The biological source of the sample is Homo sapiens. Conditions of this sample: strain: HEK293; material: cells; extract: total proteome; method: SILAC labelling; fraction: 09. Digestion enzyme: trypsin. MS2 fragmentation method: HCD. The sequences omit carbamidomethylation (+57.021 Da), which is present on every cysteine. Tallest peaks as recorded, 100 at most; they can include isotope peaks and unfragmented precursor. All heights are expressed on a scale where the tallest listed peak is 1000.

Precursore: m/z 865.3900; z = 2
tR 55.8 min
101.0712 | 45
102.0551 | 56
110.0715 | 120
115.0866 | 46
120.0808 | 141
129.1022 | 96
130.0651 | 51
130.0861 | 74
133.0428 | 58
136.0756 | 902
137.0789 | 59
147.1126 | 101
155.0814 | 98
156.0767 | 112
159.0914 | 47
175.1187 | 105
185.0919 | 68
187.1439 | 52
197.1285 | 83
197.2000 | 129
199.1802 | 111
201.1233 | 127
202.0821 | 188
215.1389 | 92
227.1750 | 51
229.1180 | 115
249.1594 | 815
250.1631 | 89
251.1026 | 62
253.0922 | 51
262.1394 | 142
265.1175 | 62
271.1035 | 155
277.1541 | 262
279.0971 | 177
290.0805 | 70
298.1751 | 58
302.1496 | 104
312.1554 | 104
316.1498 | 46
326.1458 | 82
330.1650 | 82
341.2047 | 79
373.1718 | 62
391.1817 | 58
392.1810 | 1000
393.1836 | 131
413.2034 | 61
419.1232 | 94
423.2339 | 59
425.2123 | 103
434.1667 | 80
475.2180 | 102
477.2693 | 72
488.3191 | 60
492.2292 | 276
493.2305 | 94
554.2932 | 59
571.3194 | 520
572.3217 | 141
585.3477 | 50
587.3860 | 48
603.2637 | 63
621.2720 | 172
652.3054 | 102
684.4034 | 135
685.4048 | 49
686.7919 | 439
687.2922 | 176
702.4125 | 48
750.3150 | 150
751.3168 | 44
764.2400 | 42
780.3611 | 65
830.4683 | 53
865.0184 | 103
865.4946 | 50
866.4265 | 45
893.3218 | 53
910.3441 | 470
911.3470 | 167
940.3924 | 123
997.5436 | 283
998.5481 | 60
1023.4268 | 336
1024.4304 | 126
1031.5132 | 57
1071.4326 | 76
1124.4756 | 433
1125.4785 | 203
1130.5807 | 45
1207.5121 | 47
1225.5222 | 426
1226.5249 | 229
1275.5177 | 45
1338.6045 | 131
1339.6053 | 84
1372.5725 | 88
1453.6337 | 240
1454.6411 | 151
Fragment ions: 147.1126 = y1+ +K, 262.1394 = y2+ +D, 391.1817 = y3+ +E, 492.2292 = y4+ +T, 621.2720 = y5+ +E, 750.3150 = y6+ +E, 910.3441 = y7+ +C, 1023.4268 = y8+ +L, 1124.4756 = y9+ +T, 1225.5222 = y10+ +T, 1338.6045 = y11+ +L, 1453.6337 = y12+ +D, 277.1541 = b2+ +LY, 392.1810 = b3+ +D, 129.1022 = y1-H2O+, 130.0861 = y1-NH3+, 373.1718 = y3-H2O+, 603.2637 = y5-H2O+, 893.3218 = y7-NH3+, 1207.5121 = y10-H2O+, 249.1594 = a2+, 187.1439 = internal LT-CO, 197.1285 = internal LT-H2O, 201.1233 = internal DL-CO, 215.1389 = internal LT, 229.1180 = internal DL, 251.1026 = internal YD-CO, 279.0971 = internal YD, 290.0805 = internal CE, 312.1554 = internal DLT-H2O, 330.1650 = internal DLT, 419.1232 = internal CEE, 493.2305 = internal YDLT, 102.0551 = imm E, 133.0428 = imm C(cam), 136.0756 = imm Y, 137.0789 = imm Y isotope, 250.1631 = a2+ isotope, 393.1836 = b3+ isotope, 751.3168 = y6+ isotope, 911.3470 = y7+ isotope, 1024.4304 = y8+ isotope, 1125.4785 = y9+ isotope, 1226.5249 = y10+ isotope, 1339.6053 = y11+ isotope, 1454.6411 = y12+ isotope
Assignment: LYDLTTLCEETEDK
Confidence: 0.90
PTMs: only the fixed ones
Precursor error: -6.3 ppm
Share of listed intensity explained: 62%
Bonds covered: 12 of 13
From protein: Erythroid differentiation-related factor 1 (EDRF1, Q3B7T1)
Residues: 434-447
Species: Homo sapiens